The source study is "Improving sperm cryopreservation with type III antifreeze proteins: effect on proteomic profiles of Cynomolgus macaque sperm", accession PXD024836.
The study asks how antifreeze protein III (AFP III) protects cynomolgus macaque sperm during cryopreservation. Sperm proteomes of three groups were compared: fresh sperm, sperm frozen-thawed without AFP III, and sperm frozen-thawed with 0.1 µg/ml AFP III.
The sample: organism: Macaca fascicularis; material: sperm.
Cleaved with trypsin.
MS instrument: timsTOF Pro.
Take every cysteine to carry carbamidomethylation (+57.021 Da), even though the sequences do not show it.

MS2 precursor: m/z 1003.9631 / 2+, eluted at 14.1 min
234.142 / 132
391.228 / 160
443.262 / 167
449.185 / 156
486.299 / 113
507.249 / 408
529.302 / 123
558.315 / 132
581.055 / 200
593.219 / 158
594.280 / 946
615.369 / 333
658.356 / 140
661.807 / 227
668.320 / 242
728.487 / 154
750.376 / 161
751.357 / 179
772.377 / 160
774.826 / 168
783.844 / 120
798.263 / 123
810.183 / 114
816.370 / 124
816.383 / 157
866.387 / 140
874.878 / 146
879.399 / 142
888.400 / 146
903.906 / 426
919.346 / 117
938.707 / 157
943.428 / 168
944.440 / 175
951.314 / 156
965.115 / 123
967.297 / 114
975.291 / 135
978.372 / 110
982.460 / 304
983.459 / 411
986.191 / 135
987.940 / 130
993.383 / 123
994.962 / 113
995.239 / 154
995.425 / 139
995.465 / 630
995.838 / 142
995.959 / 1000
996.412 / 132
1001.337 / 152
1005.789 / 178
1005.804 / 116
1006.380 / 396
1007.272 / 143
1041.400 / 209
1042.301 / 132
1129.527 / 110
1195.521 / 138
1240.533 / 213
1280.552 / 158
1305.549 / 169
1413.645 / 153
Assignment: no reliable match